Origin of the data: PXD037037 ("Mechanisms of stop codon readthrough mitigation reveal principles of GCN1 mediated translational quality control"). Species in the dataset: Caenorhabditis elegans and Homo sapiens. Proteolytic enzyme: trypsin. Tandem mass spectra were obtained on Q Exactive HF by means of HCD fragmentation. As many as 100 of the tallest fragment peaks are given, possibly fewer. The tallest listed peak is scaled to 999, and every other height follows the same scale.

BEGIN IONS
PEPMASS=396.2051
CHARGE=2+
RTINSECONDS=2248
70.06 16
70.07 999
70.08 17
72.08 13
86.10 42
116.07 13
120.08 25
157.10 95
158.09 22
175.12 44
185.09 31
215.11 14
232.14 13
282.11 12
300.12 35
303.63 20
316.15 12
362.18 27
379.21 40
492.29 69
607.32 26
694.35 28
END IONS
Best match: PSDIFGR 90%
Theoretical neutral mass: 790.3974 Da | Precursor error: -2.2 ppm | Share of listed intensity explained: 95% | Cleavages seen: 6 of 6 | Order not shown by the fragments: none
Ion assignments: y1+ 175.12 | y2+ 232.14 | y3+ 379.21 | y4+ 492.29 | y5+ 607.32 | y6+ 694.35 | b2+ 185.09 | b3+ 300.12 | y1-NH3+ 158.09 | y2-NH3+ 215.11 | y3-NH3+ 362.18 | b3-H2O+ 282.11 | a2+ 157.10 | internal SDI 316.15 | Imm-P 70.07 | Imm-L/I 86.10 | Imm-F 120.08